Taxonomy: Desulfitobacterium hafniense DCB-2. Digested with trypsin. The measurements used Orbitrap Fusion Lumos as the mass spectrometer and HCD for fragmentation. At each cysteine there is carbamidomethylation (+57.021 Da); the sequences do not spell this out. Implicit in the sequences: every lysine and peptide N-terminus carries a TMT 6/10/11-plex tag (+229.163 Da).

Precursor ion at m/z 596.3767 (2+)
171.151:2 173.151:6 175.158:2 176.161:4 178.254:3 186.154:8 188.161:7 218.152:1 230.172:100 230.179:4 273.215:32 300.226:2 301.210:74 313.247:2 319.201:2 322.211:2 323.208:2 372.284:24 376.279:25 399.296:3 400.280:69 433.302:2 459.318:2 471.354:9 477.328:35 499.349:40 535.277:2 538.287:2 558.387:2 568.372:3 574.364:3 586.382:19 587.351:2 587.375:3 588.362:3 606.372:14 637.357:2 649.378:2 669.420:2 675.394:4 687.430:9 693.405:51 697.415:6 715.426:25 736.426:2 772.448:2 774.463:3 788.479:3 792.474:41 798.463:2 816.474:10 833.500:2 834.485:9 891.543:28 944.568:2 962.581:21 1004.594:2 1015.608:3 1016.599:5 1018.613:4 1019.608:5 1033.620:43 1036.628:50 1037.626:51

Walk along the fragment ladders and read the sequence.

The precursor ion (m/z 596.3767, charge 2+) has a neutral mass of 1190.739 Da.

Start at 19.018 (water plus a proton) and follow the y series from the C-terminus:
y1 376.279: +357.261 = K(+229.16)
y2 477.328: +101.049 = T
y3 606.372: +129.044 = E
y4 693.405: +87.033 = S
y5 792.474: +99.069 = V
y6 891.543: +99.069 = V
Gap between the last y ion and the whole peptide (MH+): 300.20 = A with the terminal +229.16

b ladder (N-terminus first), start = proton (1.007):
b1 301.210: +300.203 = A with the terminal +229.16
b2 400.280: +99.070 = V
b3 499.349: +99.069 = V
b4 586.382: +87.033 = S
b5 715.426: +129.044 = E
b6 816.474: +101.048 = T
Difference between MH+ less water and the last b ion: 357.26 = K(+229.16)

The matched sequence, AVVSETK, has a theoretical mass of 1190.728 Da.

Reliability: very high, 99%
Peaks accounted for: 376.279 y1; 477.328 y2; 606.372 y3; 693.405 y4; 792.474 y5; 891.543 y6; 301.210 b1; 400.280 b2; 499.349 b3; 586.382 b4; 715.426 b5; 816.474 b6; 459.318 y2-H2O; 588.362 y3-H2O; 675.394 y4-H2O; 774.463 y5-H2O; 568.372 b4-H2O; 697.415 b5-H2O; 798.463 b6-H2O; 273.215 a1; 372.284 a2; 471.354 a3; 558.387 a4; 687.430 a5; 788.479 a6; 587.375 precursor-H2O++; 230.172 tag ion